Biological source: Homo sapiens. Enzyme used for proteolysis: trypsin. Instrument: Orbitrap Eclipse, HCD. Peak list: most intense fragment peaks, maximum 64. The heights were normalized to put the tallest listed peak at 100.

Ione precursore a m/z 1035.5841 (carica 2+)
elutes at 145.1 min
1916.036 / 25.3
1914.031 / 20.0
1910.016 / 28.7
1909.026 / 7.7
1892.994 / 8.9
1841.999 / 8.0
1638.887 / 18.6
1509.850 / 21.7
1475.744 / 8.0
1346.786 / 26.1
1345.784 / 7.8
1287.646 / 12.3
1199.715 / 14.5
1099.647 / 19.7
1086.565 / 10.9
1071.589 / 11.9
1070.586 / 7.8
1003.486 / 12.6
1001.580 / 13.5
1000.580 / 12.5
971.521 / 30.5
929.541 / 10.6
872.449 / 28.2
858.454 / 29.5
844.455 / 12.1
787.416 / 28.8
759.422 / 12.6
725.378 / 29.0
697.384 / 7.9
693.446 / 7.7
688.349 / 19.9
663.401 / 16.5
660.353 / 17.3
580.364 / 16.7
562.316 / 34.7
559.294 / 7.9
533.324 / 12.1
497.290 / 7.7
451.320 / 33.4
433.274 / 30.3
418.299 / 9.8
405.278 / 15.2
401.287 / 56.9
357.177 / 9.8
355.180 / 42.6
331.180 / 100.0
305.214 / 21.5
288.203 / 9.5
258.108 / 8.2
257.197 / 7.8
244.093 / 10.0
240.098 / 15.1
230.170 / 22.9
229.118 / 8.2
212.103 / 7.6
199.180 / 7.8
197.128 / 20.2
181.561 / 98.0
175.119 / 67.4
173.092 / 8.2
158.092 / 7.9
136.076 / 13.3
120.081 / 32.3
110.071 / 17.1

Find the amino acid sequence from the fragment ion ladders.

A precursor at m/z 1035.5841 with charge 2+ means a neutral mass of 2069.154 Da.

y fragments, read from the C-terminus, starting with one water and one proton (19.018):
y1 175.119: +156.101 = R
y2 288.203: +113.084 = L/I
y3 401.287: +113.084 = L/I
y ion 929.541: +528.254 = a gap that this step does not resolve
y ion 1000.580: +71.039 = A
y ion 1099.647: +99.067 = V
y ion 1345.784: +246.137 = a mass that would fit F + V
Last y ion to whole peptide (MH+): 724.38 = a gap that this step does not resolve

b ladder as read from the N-terminus, with a proton (1.007) as the base:
b1 433.274: +432.267 = Q with the terminal +304.21
b2 562.316: +129.042 = E
b3 725.378: +163.062 = Y
b4 872.449: +147.071 = F
b5 971.521: +99.072 = V
b6 1070.586: +99.065 = V

Partial sequence: (+304.21)-QEYFVVA[gap 528.254]LLR. Read L as L or I.

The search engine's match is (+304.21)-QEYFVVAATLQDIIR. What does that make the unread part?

ATLQD weighs 528.254, for the gap of 528.254.
Its calculated mass is 2069.148 Da, and the precursor gives 2069.154.

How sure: firm, 99%
Peak annotations: y1 +R at 175.119; y2 +I at 288.203; y3 +I at 401.287; y8 at 929.541; y9 +A at 1000.580; y10 +V at 1099.647; y12 +FV at 1345.784; b1 +(+304.21)-Q at 433.274; b2 +E at 562.316; b3 +Y at 725.378; b4 +F at 872.449; b5 +V at 971.521; b6 +V at 1070.586; y1-NH3 at 158.092; a1 at 405.278; a3 at 697.384; a4 at 844.455; internal LQD at 357.177; imm(F) at 120.081; imm(Y) at 136.076; whole tag at 305.214; y9+i at 1001.580